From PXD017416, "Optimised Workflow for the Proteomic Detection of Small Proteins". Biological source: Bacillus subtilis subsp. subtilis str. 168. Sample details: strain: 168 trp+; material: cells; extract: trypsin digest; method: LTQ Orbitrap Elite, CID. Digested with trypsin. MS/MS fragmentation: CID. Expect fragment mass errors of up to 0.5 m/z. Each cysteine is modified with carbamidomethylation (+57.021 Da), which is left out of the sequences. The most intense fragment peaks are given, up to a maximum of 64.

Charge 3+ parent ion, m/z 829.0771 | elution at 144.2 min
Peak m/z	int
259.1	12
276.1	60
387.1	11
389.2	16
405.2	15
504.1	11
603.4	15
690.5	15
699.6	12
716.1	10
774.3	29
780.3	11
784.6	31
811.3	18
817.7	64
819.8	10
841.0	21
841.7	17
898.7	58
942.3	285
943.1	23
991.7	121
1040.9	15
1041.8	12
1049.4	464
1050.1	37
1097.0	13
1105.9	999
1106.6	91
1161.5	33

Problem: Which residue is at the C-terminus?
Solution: The residue is lysine (K).

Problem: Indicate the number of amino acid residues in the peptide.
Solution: The peptide has 22 residues.

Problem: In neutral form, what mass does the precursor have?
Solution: 2484.209 Da, where the mass equals 3 times (m/z − 1.00728).

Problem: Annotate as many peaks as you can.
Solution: 784.6 (y14(2+)), 841.0 (y15(2+) +I), 898.7 (y16(2+) +D), 942.3 (y17(2+) +S), 991.7 (y18(2+) +V), 1049.4 (y19(2+) +D), 1105.9 (y20(2+) or b20(2+))

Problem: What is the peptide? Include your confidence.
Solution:
1. FQIDVSDIAVNEAIEHALDEEK, 99%